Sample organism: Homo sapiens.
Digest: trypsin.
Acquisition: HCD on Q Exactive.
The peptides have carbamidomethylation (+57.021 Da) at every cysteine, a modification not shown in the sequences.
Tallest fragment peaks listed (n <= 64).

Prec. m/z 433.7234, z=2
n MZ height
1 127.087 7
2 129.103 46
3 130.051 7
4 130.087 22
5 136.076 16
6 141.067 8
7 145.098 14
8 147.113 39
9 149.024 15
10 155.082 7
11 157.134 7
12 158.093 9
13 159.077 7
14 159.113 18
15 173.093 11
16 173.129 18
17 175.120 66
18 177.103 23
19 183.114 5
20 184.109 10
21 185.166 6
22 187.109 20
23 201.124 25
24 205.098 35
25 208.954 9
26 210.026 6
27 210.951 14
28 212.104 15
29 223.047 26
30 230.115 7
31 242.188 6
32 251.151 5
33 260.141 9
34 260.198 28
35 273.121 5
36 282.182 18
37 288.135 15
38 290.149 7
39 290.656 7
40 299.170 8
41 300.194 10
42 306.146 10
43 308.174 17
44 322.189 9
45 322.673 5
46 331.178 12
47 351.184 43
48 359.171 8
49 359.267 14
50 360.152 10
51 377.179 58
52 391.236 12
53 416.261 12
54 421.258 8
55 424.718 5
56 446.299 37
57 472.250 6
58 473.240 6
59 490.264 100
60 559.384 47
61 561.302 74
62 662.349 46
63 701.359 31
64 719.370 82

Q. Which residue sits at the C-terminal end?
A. Arginine, R.

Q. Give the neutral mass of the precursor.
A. By the relation M = (m/z − 1.00728) × 2, M is 865.432 Da.

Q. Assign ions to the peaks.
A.
- 175.12: y1 +R
- 290.15: y2 +N[Deamidated]
- 561.30: y5 +ALS
- 662.35: y6 +T
- 719.37: y7 +G
- 205.10: b2 +FG
- 306.15: b3 +T
- 377.18: b4 +A
- 490.26: b5 +L
- 158.09: y1-NH3
- 273.12: y2-NH3
- 360.15: y3-NH3
- 473.24: y4-NH3
- 322.67: y6-H2O^2
- 701.36: y7-H2O
- 351.18: y7-H2O^2
- 288.14: b3-H2O
- 359.17: b4-H2O
- 472.25: b5-H2O
- 177.10: a2
- 424.72: precursor-H2O^2
- 141.07: internal-GT-H2O
- 145.10: internal-TA-CO
- 155.08: internal-TA-H2O
- 159.08: internal-GT
- 173.09: internal-TA
- 173.13: internal-LS-CO
- 183.11: internal-LS-H2O
- 201.12: internal-LS
- 212.10: internal-GTA-H2O
- 230.12: internal-GTA

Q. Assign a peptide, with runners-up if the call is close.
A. FGTALSN[Deamidated]R - confident

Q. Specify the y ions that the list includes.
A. y1, y2, y5, y6 and y7.

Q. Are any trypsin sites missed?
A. No missed sites.